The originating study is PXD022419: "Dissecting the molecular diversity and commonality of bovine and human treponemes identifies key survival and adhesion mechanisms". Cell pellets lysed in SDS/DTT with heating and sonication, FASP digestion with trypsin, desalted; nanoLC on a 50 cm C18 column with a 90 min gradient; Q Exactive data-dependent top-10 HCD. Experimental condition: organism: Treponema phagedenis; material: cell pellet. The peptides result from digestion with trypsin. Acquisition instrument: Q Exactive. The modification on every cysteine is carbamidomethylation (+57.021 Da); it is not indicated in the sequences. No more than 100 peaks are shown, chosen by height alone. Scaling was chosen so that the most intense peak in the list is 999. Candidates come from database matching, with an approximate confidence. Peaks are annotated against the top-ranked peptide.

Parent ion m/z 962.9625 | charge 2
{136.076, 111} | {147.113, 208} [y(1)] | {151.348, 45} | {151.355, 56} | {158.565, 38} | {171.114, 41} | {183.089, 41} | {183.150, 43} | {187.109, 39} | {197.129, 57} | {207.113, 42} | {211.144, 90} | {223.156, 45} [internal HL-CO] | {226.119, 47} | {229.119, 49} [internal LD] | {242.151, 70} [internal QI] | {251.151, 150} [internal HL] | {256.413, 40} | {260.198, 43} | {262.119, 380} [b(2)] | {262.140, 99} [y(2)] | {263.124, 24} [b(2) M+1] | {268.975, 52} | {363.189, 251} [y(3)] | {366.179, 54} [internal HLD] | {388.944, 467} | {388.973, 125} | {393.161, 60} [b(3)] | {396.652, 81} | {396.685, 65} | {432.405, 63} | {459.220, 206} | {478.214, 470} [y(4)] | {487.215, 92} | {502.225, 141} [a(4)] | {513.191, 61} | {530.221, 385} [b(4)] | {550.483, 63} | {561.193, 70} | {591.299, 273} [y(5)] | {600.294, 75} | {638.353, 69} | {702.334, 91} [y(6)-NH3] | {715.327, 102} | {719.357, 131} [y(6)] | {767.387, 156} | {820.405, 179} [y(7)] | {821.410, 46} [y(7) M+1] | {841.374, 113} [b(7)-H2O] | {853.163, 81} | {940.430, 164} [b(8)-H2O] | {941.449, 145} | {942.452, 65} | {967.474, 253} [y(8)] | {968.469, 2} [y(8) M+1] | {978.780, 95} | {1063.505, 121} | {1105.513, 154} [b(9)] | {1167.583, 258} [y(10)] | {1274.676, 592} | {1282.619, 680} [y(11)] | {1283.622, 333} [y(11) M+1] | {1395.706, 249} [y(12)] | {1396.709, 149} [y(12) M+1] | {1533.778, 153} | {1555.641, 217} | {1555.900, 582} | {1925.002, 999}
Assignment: [+43.0058]-AFMHLDTVFTQIDTDK
Probability correct: 85%
Next best: another sequence or form (15%)
Theoretical neutral mass: 1923.9037 Da
Explained intensity: 50%
Cleavages seen: 13 of 15
Observed mass: 1923.910 Da